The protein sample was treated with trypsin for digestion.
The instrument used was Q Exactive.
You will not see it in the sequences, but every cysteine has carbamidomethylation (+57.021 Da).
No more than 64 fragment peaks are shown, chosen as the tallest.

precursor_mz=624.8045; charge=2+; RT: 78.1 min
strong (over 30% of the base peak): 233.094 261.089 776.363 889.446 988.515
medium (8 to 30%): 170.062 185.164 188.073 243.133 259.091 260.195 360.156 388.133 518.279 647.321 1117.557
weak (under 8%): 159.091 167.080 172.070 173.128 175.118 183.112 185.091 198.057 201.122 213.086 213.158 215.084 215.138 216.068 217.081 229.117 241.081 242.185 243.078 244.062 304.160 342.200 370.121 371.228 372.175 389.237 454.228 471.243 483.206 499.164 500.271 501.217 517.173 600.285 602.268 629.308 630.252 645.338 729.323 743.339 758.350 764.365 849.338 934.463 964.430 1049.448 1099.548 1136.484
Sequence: MEVLEEEELK (prob. 0.99)
Chemical formula: C53H89N11O21S
Calculated monoisotopic mass: 1247.5955 Da
Error: -0.9 ppm
Share of listed intensity explained: 78%
Cleavages seen: 8 of 9
Measured neutral mass: 1247.594 Da
Residues the ladder does not order: L9-K10
What each peak is:
260.195 → y2
389.237 → y3
518.279 → y4
647.321 → y5
776.363 → y6
889.446 → y7
988.515 → y8
1117.557 → y9
261.089 → b2
360.156 → b3
242.185 → y2-H2O
371.228 → y3-H2O
500.271 → y4-H2O
629.308 → y5-H2O
758.350 → y6-H2O
1099.548 → y9-H2O
243.078 → b2-H2O
233.094 → a2
185.164 → int VL-CO
201.122 → int EV-CO
213.158 → int VL
215.138 → int LE-CO
229.117 → int EV
241.081 → int EE-H2O
243.133 → int LE
259.091 → int EE
342.200 → int EVL
370.121 → int EEE-H2O
372.175 → int LEE
388.133 → int EEE
471.243 → int EVLE
501.217 → int LEEE
517.173 → int EEEE